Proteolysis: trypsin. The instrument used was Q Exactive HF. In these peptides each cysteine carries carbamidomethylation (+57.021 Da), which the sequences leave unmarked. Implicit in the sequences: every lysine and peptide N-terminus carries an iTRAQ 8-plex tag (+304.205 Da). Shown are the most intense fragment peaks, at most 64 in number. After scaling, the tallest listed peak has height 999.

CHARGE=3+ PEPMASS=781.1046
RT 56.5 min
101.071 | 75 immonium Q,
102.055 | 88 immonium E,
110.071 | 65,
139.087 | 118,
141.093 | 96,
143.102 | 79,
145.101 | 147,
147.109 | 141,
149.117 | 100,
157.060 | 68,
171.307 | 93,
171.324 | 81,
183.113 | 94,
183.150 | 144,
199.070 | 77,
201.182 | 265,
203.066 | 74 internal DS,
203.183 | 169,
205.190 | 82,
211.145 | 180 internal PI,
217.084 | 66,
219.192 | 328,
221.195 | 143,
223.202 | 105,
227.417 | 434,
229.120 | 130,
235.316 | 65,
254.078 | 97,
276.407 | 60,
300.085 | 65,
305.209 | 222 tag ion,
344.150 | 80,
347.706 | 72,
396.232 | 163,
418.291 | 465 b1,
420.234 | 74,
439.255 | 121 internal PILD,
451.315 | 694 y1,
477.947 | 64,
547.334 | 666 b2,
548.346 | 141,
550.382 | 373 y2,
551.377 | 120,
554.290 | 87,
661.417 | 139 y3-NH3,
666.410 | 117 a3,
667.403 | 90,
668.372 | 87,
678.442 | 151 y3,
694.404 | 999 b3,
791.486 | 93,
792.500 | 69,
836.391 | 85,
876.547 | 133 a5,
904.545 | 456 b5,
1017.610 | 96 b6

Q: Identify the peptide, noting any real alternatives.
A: IEFPILDDSSELQVK, 0.99

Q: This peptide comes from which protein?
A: CD109 antigen (CD109, A0A452FLW9), residues 430 to 444 (not unique: other genes encoding it, 2).

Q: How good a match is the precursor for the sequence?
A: Computed m/z 781.1085, giving -5.0 ppm error.